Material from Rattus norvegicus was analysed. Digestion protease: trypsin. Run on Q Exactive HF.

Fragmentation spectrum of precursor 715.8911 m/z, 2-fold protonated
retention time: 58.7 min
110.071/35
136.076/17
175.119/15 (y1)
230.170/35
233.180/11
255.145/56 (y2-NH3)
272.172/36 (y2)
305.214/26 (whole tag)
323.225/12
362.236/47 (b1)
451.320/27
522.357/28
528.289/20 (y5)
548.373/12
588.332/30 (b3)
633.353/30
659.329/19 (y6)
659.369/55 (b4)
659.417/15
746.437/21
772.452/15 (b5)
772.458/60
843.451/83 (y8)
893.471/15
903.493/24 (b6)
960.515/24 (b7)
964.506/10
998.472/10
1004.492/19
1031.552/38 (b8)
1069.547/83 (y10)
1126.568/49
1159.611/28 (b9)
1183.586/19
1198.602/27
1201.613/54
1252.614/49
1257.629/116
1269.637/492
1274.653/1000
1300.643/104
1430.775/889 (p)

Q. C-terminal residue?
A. R = arginine.

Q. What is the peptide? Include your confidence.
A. (tmtpro)-GPEALMGAQPR 99%

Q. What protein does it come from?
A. RCG51505, isoform CRA_a (Palm3, A6IYB5), residues 382 to 392 (not unique: other genes encoding it, 1).

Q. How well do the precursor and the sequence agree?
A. Error in ppm: +0.3 (calculated m/z 715.8909).

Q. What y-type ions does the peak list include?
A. y1, y2, y5, y6, y8 and y10.

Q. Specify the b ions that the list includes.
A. b1, b3, b4, b5, b6, b7, b8 and b9.